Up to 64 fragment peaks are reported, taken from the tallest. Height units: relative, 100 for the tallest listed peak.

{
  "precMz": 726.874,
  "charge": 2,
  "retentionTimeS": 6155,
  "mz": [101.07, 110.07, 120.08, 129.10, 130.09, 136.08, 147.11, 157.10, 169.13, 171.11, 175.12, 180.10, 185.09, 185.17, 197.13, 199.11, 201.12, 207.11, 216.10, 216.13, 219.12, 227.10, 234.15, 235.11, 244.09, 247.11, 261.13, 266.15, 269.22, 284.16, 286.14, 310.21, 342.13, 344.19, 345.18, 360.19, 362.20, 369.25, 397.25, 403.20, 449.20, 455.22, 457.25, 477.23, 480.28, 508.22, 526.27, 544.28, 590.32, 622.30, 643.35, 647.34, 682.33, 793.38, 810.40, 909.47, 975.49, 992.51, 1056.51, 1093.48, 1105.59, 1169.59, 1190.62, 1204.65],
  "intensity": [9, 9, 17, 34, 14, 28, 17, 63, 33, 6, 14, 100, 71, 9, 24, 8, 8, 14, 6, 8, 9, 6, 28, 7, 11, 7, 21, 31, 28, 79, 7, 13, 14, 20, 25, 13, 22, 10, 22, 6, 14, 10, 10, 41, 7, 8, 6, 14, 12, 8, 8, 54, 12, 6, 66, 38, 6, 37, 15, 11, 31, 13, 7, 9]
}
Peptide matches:
* SPVLM(ox)VYGLDQSK	very high, 99%
PTMs: oxidation on M5
Molecular formula: C64H105N15O21S
Matched intensity: 76%
Source protein: Heterogeneous nuclear ribonucleoprotein L (HNRNPL, P14866)
Position in protein: 381-393
Observed mass: 1451.733 Da
Assignments: 101.07 (imm. Q), 129.10 (y1-H2O), 130.09 (y1-NH3), 136.08 (imm. Y), 147.11 (y1), 157.10 (a2), 169.13 (int. PV-CO), 171.11 (int. GL), 185.09 (b2), 197.13 (int. PV), 216.10 (int. QS), 216.13 (y2-H2O), 219.12 (int. M(ox)V-CO), 234.15 (y2), 244.09 (int. DQ), 247.11 (int. M(ox)V), 261.13 (int. LM(ox)), 266.15 (b3-H2O), 284.16 (b3), 286.14 (int. GLD), 310.21 (int. PVL), 344.19 (y3-H2O), 345.18 (y3-NH3), 360.19 (int. VLM(ox)), 362.20 (y3), 369.25 (a4), 397.25 (b4), 449.20 (int. YGLD), 457.25 (int. PVLM(ox)), 477.23 (y4), 480.28 (b5-CH4SO), 526.27 (b5-H2O), 544.28 (b5), 590.32 (y5), 643.35 (b6), 647.34 (y6), 793.38 (y7-NH3), 810.40 (y7), 909.47 (y8), 992.51 (y9-CH4SO), 1056.51 (y9), 1105.59 (y10-CH4SO), 1169.59 (y10)

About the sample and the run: The specimen is from Homo sapiens. Sample details: strain: primary human umbilical vein endothelial cells (HUVEC); material: cells; extract: nuclear protein fraction; treatment: untreated control; method: Q Exactive, data-dependent label-free. Fragmentation was done with HCD.